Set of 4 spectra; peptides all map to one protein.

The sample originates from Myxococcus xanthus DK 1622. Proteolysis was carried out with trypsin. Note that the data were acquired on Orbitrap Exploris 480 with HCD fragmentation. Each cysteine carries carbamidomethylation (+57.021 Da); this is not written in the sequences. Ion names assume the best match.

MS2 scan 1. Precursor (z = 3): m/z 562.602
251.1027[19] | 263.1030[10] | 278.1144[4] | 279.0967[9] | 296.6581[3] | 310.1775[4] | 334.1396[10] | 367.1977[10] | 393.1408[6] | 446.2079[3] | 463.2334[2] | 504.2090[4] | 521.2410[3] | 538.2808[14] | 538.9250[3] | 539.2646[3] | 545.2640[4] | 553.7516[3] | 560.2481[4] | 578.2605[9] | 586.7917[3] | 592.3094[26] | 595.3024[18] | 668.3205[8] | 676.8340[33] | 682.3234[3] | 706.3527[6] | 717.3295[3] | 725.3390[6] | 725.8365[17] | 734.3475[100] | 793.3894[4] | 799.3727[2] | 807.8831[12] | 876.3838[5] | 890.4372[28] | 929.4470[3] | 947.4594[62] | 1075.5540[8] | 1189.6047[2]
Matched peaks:
ion	m/z
y2	310.1775
y3	367.1977
y5	592.3094
y5^2	296.6581
y6	706.3527
y7	793.3894
y8	890.4372
y9	947.4594
y10	1075.5540
y10^2	538.2808
y11	1189.6047
y11^2	595.3024
y12^2	676.8340
y13^2	734.3475
y14^2	807.8831
y14^3	538.9250
b3	334.1396
y9-H2O	929.4470
y11-NH3^2	586.7917
y12-NH3^2	668.3205
y13-H2O^2	725.3390
y13-NH3^2	725.8365
y14-NH3^2	799.3727
b8-NH3	876.3838
int(DY-CO)	251.1027
int(FD)	263.1030
int(YN)	278.1144
int(DY)	279.0967
int(DYN)	393.1408
int(YNKG)	463.2334
y14^3 iso1	539.2646
Plausible peptides: {"AFDYNKGPSNPQGYK": "99%"}

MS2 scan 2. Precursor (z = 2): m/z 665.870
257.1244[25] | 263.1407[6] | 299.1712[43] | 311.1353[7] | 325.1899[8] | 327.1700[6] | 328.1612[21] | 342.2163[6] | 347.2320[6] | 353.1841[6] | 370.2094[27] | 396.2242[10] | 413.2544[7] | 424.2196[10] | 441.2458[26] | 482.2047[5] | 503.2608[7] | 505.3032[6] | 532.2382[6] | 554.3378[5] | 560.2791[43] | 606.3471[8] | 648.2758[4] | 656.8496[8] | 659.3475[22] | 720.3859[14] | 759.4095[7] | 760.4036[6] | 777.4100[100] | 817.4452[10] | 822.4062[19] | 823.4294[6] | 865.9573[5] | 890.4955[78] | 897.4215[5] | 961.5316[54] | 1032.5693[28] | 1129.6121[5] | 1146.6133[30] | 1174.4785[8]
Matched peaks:
ion	m/z
y3	347.2320
y5	505.3032
y6	606.3471
y7	720.3859
y8	777.4100
y9	890.4955
y10	961.5316
y11	1032.5693
y12	1146.6133
b3	299.1712
b4	370.2094
b5	441.2458
b4-NH3	353.1841
b5-NH3	424.2196
a4	342.2163
a5	413.2544
int(NAA)	257.1244
Plausible peptides: {"AINAALGNTGTTVK": "99%"}

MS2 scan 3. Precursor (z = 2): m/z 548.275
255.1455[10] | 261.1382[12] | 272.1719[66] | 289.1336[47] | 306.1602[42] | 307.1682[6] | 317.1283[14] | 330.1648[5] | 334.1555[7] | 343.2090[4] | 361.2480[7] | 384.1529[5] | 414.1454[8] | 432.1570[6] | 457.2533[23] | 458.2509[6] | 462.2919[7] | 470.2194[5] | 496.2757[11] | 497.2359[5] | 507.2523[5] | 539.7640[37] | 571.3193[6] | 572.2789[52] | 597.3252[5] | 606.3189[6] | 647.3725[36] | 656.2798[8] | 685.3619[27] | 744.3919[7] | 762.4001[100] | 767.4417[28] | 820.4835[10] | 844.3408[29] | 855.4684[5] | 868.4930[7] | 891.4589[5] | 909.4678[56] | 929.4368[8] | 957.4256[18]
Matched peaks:
ion	m/z
y3	361.2480
y4	462.2919
y7	647.3725
y8	762.4001
y9	909.4678
b2	334.1555
y8-H2O	744.3919
y9-H2O	891.4589
a2	306.1602
prec-NH3^2	539.7640
Plausible peptides: {"WFDGGATLTK": "99%"}

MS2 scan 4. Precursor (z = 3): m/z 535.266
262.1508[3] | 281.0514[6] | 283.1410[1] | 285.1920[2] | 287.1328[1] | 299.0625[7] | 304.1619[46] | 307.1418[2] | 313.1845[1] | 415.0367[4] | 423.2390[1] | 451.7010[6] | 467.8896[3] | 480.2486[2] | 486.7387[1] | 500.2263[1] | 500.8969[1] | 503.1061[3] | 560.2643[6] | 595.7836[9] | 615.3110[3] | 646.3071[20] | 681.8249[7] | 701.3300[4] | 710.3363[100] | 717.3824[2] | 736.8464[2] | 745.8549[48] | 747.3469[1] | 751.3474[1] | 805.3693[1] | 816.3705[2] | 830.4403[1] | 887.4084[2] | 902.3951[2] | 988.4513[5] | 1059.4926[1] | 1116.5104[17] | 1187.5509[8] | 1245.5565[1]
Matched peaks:
ion	m/z
y2	304.1619
y5	615.3110
y8^2	480.2486
y9^2	560.2643
y10^2	595.7836
y11^2	646.3071
y12^2	681.8249
y13^2	710.3363
y14^2	745.8549
b4	313.1845
y2-NH3	287.1328
y13-H2O^2	701.3300
y14-H2O^2	736.8464
a4	285.1920
Plausible peptides: {"LAGATACSTRPVDER": "99%"}

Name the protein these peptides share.
Molybdopterin oxidoreductase, iron-sulfur binding subunit (MXAN_6079, Q1CZF9).

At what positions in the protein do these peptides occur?
LAGATACSTRPVDER (102-116), AINAALGNTGTTVK (418-431), WFDGGATLTK (738-747), AFDYNKGPSNPQGYK (805-819).

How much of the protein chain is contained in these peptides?
The peptides include 54 of the 1064 residues of the protein (5%).